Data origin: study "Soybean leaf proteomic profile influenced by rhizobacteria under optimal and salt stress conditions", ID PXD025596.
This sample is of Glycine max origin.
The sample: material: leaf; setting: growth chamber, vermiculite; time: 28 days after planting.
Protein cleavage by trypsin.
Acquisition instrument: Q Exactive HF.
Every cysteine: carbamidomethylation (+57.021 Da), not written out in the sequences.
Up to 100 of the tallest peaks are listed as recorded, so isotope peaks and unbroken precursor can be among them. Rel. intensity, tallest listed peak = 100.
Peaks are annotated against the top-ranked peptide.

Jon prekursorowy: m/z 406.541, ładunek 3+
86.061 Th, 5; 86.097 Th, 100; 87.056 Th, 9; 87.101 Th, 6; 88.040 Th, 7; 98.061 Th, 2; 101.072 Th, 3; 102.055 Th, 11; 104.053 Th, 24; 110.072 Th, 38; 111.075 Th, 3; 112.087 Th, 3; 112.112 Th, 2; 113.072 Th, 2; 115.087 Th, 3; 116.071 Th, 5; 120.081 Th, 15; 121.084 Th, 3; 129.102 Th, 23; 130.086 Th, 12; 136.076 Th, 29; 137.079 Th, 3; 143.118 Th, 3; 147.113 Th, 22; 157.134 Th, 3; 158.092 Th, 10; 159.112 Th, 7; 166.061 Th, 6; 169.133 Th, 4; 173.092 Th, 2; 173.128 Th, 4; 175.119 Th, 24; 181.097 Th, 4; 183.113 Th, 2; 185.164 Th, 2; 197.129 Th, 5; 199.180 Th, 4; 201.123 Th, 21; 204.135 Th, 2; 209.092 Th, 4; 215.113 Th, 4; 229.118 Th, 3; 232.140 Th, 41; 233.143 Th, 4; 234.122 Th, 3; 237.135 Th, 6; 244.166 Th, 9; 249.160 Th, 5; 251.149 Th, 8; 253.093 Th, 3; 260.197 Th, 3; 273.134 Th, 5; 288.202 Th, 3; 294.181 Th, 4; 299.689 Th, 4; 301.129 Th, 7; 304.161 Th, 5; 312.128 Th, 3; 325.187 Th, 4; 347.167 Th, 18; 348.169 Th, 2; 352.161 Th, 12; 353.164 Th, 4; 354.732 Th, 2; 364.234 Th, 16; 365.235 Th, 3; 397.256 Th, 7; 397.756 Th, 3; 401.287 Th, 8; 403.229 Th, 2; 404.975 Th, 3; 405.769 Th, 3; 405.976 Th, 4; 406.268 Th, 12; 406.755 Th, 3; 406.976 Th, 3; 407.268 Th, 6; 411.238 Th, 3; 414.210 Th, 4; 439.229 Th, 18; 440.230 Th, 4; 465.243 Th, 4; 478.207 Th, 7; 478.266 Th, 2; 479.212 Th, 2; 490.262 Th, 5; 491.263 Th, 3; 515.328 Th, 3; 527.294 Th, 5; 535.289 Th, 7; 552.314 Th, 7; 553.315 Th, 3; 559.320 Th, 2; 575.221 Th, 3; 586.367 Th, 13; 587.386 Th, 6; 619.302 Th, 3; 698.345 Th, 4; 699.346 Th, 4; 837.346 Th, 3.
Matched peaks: 175.119 is y1 +R | 232.140 is y2 +G | 347.167 is y3 +D | 478.207 is y4 +M | 364.234 is b3 +LIH | 527.294 is b4 +Y | 158.092 is y1-NH3 | 215.113 is y2-NH3 | 575.221 is y5-NH3 | 199.180 is a2 | 251.149 is internal-IH | 273.134 is internal-HY-CO | 301.129 is internal-HY | 414.210 is internal-IHY | 86.097 is imm(L/I) | 87.056 is imm(N) | 88.040 is imm(D) | 104.053 is imm(M) | 110.072 is imm(H) | 112.087 is imm(R-NH3) | 136.076 is imm(Y) | 87.101 is imm(L/I) 13C | 111.075 is imm(H) 13C | 137.079 is imm(Y) 13C | 233.143 is y2 13C | 348.169 is y3 13C | 365.235 is b3 13C | 479.212 is y4 13C
First choice: LIHYVNMDGR 98%
Modified residues: none
Elemental formula: C53H84N16O15S
Calculated mass: 1216.6023 Da
Intensity explained: 50%
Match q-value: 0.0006
Protein match: Alpha-mannosidase (GLYMA_16G048100, A0A0R0FLG8)
Residues: 300-309
Species: Glycine max
Precursor neutral mass: 1216.601 Da
Probable co-eluting peptide: VHDIMESVER, charge 3, m/z 405.53; its peaks: 237.135 is b2 | 304.161 is y2 | 352.161 is b3 | 403.229 is y3 | 465.243 is b4 | 490.262 is y4 | 619.302 is y5